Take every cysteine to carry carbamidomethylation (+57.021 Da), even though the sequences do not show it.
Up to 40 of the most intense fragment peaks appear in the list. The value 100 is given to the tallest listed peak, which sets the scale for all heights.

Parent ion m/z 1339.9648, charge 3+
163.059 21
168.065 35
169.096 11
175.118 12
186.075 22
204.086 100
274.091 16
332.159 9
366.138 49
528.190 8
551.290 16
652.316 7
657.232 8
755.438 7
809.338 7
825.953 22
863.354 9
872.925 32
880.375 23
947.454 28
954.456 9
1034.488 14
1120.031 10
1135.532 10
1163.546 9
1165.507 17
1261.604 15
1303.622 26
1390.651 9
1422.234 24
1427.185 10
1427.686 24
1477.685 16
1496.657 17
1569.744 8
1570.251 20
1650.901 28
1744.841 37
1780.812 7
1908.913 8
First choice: QSSASGYQAPSTPSFPVSPAYYPGLSSPATSPSPDSAAFR (prob. 0.90)
Modifications: none; Error: +0.5 ppm; Bond coverage: 16 of 39; Measured neutral mass: 4016.873 Da
Peak identities: internal AP = 169.096, y1 = 175.118, internal PSF = 332.159, y5 = 551.290, y13++ = 652.316, b8 = 809.338, b9-NH3 = 863.354, y18++ = 872.925, b9 = 880.375, y9 = 947.454, y19++ = 954.456, y10 = 1034.488, y22++ = 1120.031, y11 = 1135.532, y23++ = 1163.546, b12 = 1165.507, y25++ = 1261.604, y13 = 1303.622, y14 = 1390.651, y28++ = 1427.185, y28++ 13C = 1427.686, y15 = 1477.685, b15 = 1496.657, y31++ = 1569.744, y31++ 13C = 1570.251, y18 = 1744.841

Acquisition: Tissue samples come in paired C and N pieces from nine donors (G2–G10), possibly cancer and adjacent normal tissue. Plasma and RB samples were processed in triplicate with additional pretreatment variants (SMSC, RPR). The peptides come from proteins digested with trypsin. The fragmentation method was HCD.